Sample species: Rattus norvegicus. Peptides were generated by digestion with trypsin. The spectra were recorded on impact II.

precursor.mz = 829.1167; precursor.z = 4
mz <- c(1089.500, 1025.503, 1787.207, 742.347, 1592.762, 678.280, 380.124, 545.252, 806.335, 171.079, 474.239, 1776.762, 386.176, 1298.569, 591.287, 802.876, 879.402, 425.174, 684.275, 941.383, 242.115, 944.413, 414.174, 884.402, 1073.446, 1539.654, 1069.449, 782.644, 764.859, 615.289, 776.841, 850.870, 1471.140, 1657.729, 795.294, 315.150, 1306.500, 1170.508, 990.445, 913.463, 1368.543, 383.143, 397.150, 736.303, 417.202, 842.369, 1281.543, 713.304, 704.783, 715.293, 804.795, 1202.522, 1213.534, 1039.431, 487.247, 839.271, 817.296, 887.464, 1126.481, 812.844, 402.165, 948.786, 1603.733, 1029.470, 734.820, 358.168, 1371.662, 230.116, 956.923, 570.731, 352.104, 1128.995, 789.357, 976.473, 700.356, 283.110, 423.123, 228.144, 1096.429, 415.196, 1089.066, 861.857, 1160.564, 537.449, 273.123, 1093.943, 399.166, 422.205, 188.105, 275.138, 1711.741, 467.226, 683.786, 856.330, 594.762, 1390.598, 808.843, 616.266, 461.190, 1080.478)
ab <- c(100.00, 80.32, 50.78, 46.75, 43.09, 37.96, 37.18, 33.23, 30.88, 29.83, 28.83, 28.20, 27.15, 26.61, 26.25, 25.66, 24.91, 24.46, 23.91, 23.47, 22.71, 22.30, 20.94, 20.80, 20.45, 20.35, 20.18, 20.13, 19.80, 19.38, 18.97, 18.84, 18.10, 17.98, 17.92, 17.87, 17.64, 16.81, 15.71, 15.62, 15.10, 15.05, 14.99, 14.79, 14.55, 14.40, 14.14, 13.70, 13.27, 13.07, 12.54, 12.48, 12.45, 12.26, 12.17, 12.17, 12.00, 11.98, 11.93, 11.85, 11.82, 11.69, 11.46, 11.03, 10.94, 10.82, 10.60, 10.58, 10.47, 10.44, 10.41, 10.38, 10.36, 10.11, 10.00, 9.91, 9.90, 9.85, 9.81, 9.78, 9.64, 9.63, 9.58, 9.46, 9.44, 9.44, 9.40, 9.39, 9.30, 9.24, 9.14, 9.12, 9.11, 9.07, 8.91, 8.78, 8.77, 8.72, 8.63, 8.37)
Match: GNNGAP[Oxidation]GNDGAKGDTGAP[Oxidation]GAP[Oxidation]GSQGAP[Oxidation]GLQGM[Oxidation]P[Oxidation]GER
Certainty: 30%
Precursor neutral mass: 3312.438 Da
Explained peaks:
int(GAP[Oxidation]) 242.12
a5 386.18
b5-NH3 397.15
b5 414.17
y4 474.24
y10²⁺ 545.25
y6 678.28
y7-CH4SO 742.35
b9-H2O 795.29
y7 806.34
b11 941.38
y10-CH4SO 1025.50
b12 1069.45
y10 1089.50
b13 1126.48
y26-H2O²⁺ 1213.53
b20 1711.74